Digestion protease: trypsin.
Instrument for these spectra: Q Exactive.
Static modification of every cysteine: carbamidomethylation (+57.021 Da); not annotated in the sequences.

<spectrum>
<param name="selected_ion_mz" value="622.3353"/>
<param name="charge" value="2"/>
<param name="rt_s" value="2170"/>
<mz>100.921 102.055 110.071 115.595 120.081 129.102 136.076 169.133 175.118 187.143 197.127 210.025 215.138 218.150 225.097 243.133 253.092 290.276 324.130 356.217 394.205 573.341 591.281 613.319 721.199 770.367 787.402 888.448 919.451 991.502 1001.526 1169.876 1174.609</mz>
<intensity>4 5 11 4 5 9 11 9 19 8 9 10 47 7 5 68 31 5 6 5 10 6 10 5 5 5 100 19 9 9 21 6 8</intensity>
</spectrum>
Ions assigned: immonium E at 102.055, int PV-CO at 169.133, y1 at 175.118, int PV at 197.127, a2 at 215.138, b2 at 243.133, b3 at 356.217, y7(2+) at 394.205, y5 at 591.281, y7 at 787.402, y8 at 888.448, y9 at 1001.526
Best hit: LELTPVNSTNR (near certain)
Elemental formula: C52H90N16O19; Calculated mass: 1242.6568 Da; Error: -0.6 ppm; Backbone bonds with an ion: 5 of 10; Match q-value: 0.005; Residues the ladder does not order: L1-E2, P5-V6, N7-N10